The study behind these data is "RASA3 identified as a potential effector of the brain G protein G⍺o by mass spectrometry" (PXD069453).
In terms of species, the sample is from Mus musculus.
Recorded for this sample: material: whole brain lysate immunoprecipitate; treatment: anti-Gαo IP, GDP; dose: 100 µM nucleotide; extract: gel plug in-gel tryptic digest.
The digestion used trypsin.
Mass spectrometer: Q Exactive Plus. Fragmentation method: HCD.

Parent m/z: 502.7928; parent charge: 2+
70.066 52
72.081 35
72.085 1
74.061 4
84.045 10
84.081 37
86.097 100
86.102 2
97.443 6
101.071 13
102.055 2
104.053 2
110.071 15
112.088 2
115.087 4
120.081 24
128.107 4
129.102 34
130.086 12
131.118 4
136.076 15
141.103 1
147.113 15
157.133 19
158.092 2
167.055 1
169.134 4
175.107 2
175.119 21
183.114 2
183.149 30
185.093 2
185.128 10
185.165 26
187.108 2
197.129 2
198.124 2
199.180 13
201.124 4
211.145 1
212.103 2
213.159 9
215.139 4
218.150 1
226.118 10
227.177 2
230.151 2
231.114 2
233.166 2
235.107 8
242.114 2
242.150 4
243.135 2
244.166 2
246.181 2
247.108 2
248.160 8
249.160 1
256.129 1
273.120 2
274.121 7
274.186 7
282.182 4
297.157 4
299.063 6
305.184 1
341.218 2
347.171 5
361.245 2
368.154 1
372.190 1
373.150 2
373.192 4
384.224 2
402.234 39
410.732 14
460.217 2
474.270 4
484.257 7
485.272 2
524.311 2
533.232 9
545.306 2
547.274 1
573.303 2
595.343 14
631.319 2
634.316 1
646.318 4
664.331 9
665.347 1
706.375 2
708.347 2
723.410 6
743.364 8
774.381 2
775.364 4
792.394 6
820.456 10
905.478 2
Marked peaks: y1 = 147.113, y2 = 248.160, y3 = 361.245, y4 = 524.311, y5 = 595.343, y6 = 723.410, y7 = 820.456, y7^2+ = 410.732, b2 = 185.128, b3 = 282.182, y1-H2O = 129.102, y1-NH3 = 130.086, y2-H2O = 230.151, y6-NH3 = 706.375, a2 = 157.133, internal APQ = 297.157, internal PQAY = 460.217, internal PQAYL = 573.303, Imm-P = 70.066, Imm-T = 74.061, Imm-Q-NH3 = 84.045, Imm-K-NH3 = 84.081, Imm-L/I = 86.097, Imm-Q = 101.071, Imm-Y = 136.076
Peptide: LAPQAYLTK (99%)
Modified residues: none | Elemental formula: C47H77N11O13 | Calculated monoisotopic mass: 1003.5702 Da | Mass error: +0.8 ppm | Share of listed intensity explained: 48% | Source protein: TLC domain-containing protein 1 (Tlcd1, Q99JT6) | Location: 184-192 | Protein's organism: Mus musculus | Observed mass: 1003.571 Da